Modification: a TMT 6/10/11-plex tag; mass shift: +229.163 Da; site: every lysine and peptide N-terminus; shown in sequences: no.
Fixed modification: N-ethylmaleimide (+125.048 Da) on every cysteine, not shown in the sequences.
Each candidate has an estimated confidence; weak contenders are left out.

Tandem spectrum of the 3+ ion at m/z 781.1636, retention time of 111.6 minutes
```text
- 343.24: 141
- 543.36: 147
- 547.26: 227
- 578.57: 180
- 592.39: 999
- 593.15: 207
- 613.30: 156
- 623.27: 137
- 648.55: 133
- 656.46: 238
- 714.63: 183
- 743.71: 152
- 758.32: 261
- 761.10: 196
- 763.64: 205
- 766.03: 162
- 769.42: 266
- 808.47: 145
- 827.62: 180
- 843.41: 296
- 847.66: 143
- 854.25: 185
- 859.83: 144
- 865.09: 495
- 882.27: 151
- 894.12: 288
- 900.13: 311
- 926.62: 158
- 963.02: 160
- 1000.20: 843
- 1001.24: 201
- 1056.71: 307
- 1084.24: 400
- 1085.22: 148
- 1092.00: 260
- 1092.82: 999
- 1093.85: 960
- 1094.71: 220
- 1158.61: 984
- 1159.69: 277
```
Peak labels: 613.30 y5 | 827.62 y7 | 1158.61 y10 | 843.41 y13^2 | 900.13 y14^2 | 1000.20 y16^2 | 343.24 b1 | 543.36 b3 | 656.46 b4 | 769.42 b5 | 592.39 b7^2 | 714.63 b9^2 | 865.09 b12^2 | 963.02 b14^2 | 1084.24 b16^2 | 758.32 b10^2 or y11^2 | 808.47 b11^2 or b6-18 | 1159.69 y10 iso1
Interpretation: ITVLIGKPFSTLPVLER
How sure: very strong, 99%
PTMs: only the fixed ones
Calculated mass: 2340.4550 Da
Mass error: +5.9 ppm
Bond coverage: 10 of 16
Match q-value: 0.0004
Protein match: Tafazzin (Tafazzin, Q91WF0)
Protein positions: 205-221
Taxon: Mus musculus

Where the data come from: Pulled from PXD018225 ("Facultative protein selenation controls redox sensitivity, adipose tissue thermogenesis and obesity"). Taxon: Mus musculus. The digesting enzyme was trypsin. Instrument used: LTQ Orbitrap Velos. Fragmentation used: CID. Fragment m/z values are accurate only to about 0.5.